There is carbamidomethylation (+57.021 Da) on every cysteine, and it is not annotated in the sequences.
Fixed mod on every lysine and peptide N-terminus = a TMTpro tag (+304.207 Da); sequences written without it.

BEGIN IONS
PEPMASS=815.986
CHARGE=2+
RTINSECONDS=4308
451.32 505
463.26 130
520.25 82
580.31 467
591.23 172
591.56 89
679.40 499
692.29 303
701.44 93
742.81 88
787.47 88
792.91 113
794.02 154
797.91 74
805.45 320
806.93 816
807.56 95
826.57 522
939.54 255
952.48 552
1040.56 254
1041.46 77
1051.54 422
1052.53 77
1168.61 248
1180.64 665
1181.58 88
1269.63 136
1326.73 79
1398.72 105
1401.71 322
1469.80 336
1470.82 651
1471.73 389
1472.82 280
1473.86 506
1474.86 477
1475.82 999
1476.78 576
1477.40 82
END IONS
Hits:
1) GTGATLFVEK: confident
Bond coverage: 9 of 9
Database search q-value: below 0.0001
Residues the ladder does not order: none
Peaks accounted for:
451.32	y1
580.31	y2
679.40	y3
826.57	y4
939.54	y5
1040.56	y6
1168.61	y8
1269.63	y9
463.26	b2
520.25	b3
591.23	b4
692.29	b5
805.45	b6
952.48	b7
1051.54	b8
1180.64	b9
787.47	b6-H2O
806.93	p-H2O++
1041.46	y6 13C
1052.53	b8 13C
1181.58	b9 13C

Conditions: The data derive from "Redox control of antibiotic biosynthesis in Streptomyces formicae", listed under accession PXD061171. Sample source (organism): Streptomyces formicae. The sample: material: whole-cell biomass; medium: SFM agar; time: 5 days growth. Digest: trypsin. Fragmentation by CID; spectra measured on Orbitrap Eclipse. MS2 resolution: low (0.5 m/z tolerance).